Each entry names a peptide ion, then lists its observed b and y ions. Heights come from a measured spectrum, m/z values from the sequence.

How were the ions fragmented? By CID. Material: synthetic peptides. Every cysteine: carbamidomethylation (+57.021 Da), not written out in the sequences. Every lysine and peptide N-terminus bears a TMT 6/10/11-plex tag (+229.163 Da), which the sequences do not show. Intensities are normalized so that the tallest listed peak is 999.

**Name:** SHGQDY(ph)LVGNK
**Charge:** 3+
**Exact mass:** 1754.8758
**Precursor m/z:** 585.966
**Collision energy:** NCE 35
320.174|10 [b4(2+)]
323.708|10 [y4(2+)]
376.276|110 [y1]
377.688|70 [b5(2+)]
454.261|30 [b2]
490.319|200 [y2]
499.203|999 [b6(2+)]
501.765|20 [y6(2+)]
511.283|10 [b3]
547.340|899 [y3]
555.745|889 [b7(2+)]
559.278|70 [y7(2+)]
605.279|280 [b8(2+)]
633.789|270 [b9(2+)]
639.341|30 [b4]
646.409|280 [y4]
651.818|20 [y9(2+)]
690.811|80 [b10(2+)]
754.368|20 [b5]
759.493|40 [y5]
997.398|30 [b6]
1002.522|10 [y6]
1110.482|20 [b7]
$$$$

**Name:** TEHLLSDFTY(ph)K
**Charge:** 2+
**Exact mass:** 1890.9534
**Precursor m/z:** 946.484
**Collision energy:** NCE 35
331.218|50 [b1]
376.276|260 [y1]
455.763|20 [b6(2+)]
460.260|200 [b2]
491.728|30 [y5(2+)]
513.277|30 [b7(2+)]
535.244|10 [y6(2+)]
586.811|160 [b8(2+)]
597.319|230 [b3]
619.305|70 [y2]
710.403|300 [b4]
716.857|50 [y9(2+)]
720.353|100 [y3]
781.379|30 [y10(2+)]
823.488|410 [b5]
867.422|999 [y4]
910.520|230 [b6]
982.448|130 [y5]
1025.547|679 [b7]
1069.480|340 [y6]
1172.615|60 [b8]
1182.565|320 [y7]
1273.663|40 [b9]
1295.649|140 [y8]
1432.708|160 [y9]
1516.692|70 [b10]
$$$$

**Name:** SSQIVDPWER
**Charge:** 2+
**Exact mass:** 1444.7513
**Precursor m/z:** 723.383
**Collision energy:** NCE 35
532.293|20 [b3]
587.294|979 [y4]
645.377|40 [b4]
702.321|10 [y5]
744.445|30 [b5]
859.472|999 [b6]
1129.564|10 [y9]
1271.647|20 [b9]
$$$$

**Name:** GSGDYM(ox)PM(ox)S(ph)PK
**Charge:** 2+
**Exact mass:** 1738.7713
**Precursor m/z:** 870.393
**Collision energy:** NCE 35
287.192|80 [b1]
374.224|20 [b2]
376.276|270 [y1]
431.245|50 [b3]
473.328|999 [y2]
546.272|200 [b4]
597.760|20 [y7(2+)]
655.274|110 [y8(2+)]
709.335|50 [b5]
727.301|40 [y10(2+)]
787.362|30 [y4]
856.371|40 [b6]
953.424|10 [b7]
1194.514|30 [y7]
1267.457|70 [b9]
1364.510|30 [b10]
1453.594|20 [y10]
$$$$

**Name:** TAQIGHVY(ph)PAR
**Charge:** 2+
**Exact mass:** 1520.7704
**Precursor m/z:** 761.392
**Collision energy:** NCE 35
331.218|190 [b1]
343.209|509 [y3]
402.255|210 [b2]
411.687|50 [y6(2+)]
419.243|230 [b6(2+)]
440.197|30 [y7(2+)]
468.777|140 [b7(2+)]
530.314|759 [b3]
560.769|240 [y9(2+)]
586.238|549 [y4]
590.292|200 [b8(2+)]
596.287|110 [y10(2+)]
638.818|160 [b9(2+)]
643.398|659 [b4]
674.337|210 [b10(2+)]
685.307|480 [y5]
700.419|549 [b5]
822.366|440 [y6]
837.478|539 [b6]
879.387|999 [y7]
936.546|629 [b7]
992.471|490 [y8]
1120.530|50 [y9]
1179.576|470 [b8]
1191.567|310 [y10]
1276.629|30 [b9]
1347.666|470 [b10]
$$$$

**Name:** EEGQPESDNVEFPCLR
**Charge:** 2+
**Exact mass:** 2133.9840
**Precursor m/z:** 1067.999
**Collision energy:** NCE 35
359.213|120 [b1]
488.255|250 [b2]
545.277|430 [b3]
673.335|809 [b4]
692.355|579 [y5]
731.835|20 [y12(2+)]
770.388|20 [b5]
821.397|160 [y6]
899.431|230 [b6]
920.466|110 [y7]
986.463|60 [b7]
1034.509|999 [y8]
1101.490|699 [b8]
1149.536|80 [y9]
1215.533|110 [b9]
1236.568|320 [y10]
1314.601|140 [b10]
1365.610|50 [y11]
1443.644|410 [b11]
1462.663|899 [y12]
1590.712|280 [b12]
1647.743|190 [y14]
1776.786|50 [y15]
1960.880|40 [b15]
$$$$

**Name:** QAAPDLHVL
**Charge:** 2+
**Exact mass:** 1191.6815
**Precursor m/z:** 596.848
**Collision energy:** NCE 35
368.229|20 [y3]
481.766|999 [b7(2+)]
500.303|40 [b3]
531.301|480 [b8(2+)]
693.393|10 [y6]
712.383|270 [b5]
825.467|130 [b6]
962.526|10 [b7]
$$$$

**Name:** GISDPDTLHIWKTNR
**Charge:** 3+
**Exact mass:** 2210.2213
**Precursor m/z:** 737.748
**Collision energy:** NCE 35
287.192|10 [b1]
400.276|20 [b2]
487.308|20 [b3]
523.819|10 [y6(2+)]
583.306|50 [b9(2+)]
592.349|50 [y7(2+)]
602.335|579 [b4]
639.848|10 [b10(2+)]
648.891|20 [y8(2+)]
699.387|390 [b5]
747.467|10 [y4]
805.454|999 [y11(2+)]
814.414|130 [b6]
906.484|20 [y13(2+)]
911.517|10 [b12(2+)]
915.462|20 [b7]
933.547|90 [y5]
1019.062|50 [b14(2+)]
1028.546|210 [b8]
1046.631|40 [y6]
1183.690|20 [y7]
$$$$

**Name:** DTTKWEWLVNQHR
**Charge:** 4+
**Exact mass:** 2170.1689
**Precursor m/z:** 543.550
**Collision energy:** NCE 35
175.119|40 [y1]
277.643|30 [y4(2+)]
312.178|40 [y2]
327.178|60 [y5(2+)]
345.197|50 [b1]
383.720|60 [y6(2+)]
423.216|10 [y9(3+)]
440.236|70 [y3]
446.245|10 [b2]
452.779|250 [b4(2+)]
476.759|90 [y7(2+)]
545.818|40 [b5(2+)]
554.279|430 [y4]
610.340|749 [b6(2+)]
634.320|20 [y9(2+)]
653.348|440 [y5]
666.360|190 [b12(3+)]
703.379|999 [b7(2+)]
759.922|719 [b8(2+)]
766.432|130 [y6]
809.456|120 [b9(2+)]
866.477|20 [b10(2+)]
930.506|50 [b11(2+)]
952.511|40 [y7]
$$$$

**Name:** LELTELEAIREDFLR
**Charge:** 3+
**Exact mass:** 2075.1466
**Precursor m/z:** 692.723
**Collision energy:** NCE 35
343.254|130 [b1]
418.225|20 [y6(2+)]
435.271|360 [y3]
472.297|70 [b2]
474.767|20 [y7(2+)]
510.285|270 [y8(2+)]
550.298|70 [y4]
585.381|70 [b3]
631.349|180 [y10(2+)]
679.341|80 [y5]
686.429|70 [b4]
699.414|20 [b10(2+)]
746.394|60 [y12(2+)]
763.935|50 [b11(2+)]
802.936|130 [y13(2+)]
815.471|220 [b5]
821.448|999 [b12(2+)]
867.457|130 [y14(2+)]
894.983|250 [b13(2+)]
928.555|50 [b6]
951.525|320 [b14(2+)]
1057.598|100 [b7]
1128.635|30 [b8]
$$$$

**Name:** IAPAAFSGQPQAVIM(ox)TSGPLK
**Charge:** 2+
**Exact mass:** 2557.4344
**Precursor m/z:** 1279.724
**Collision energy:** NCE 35
376.276|110 [y1]
414.291|150 [b2]
511.344|10 [b3]
582.381|110 [b4]
586.413|130 [y3]
631.373|20 [y10(2+)]
643.434|230 [y4]
653.418|120 [b5]
730.466|170 [y5]
743.929|70 [y12(2+)]
800.487|150 [b6]
807.958|20 [y13(2+)]
831.514|180 [y6]
879.985|30 [y15(2+)]
887.519|160 [b7]
944.540|100 [b8]
978.549|190 [y7]
1072.599|999 [b9]
1073.082|300 [y19(2+)]
1091.633|240 [y8]
1108.601|200 [y20(2+)]
1169.652|10 [b10]
1190.702|150 [y9]
1261.739|400 [y10]
1297.710|50 [b11]
1368.747|220 [b12]
1467.816|310 [b13]
1486.850|819 [y12]
1580.900|270 [b14]
1614.909|40 [y13]
1671.930|180 [y14]
1727.935|70 [b15]
1758.962|120 [y15]
1828.983|50 [b16]
1906.031|60 [y16]
1916.015|70 [b17]
1973.036|60 [b18]
1977.068|70 [y17]
$$$$

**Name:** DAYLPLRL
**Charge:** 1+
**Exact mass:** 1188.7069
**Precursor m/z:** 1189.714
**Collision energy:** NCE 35
416.234|20 [b2]
498.340|20 [y4]
579.298|80 [b3]
611.424|10 [y5]
692.382|140 [b4]
774.487|10 [y6]
789.434|10 [b5]
845.524|999 [y7]
902.518|20 [b6]
1058.620|100 [b7]
$$$$

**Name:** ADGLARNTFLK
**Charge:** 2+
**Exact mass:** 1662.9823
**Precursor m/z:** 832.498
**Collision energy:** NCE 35
301.207|10 [b1]
376.276|70 [y1]
416.234|90 [b2]
473.256|10 [b3]
489.360|30 [y2]
586.340|20 [b4]
588.322|10 [b9(2+)]
624.885|999 [y9(2+)]
636.428|30 [y3]
644.864|20 [b10(2+)]
657.377|10 [b5]
682.398|40 [y10(2+)]
737.476|30 [y4]
813.478|20 [b6]
851.519|40 [y5]
1078.657|20 [y7]
1175.637|10 [b9]
1191.741|10 [y8]
1248.763|80 [y9]
1288.721|30 [b10]
$$$$

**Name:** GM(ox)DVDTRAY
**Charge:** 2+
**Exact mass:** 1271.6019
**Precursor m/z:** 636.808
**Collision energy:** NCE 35
493.716|10 [y8(2+)]
510.267|999 [y4]
546.271|30 [b8(2+)]
549.254|110 [b3]
724.362|120 [y6]
763.349|609 [b5]
$$$$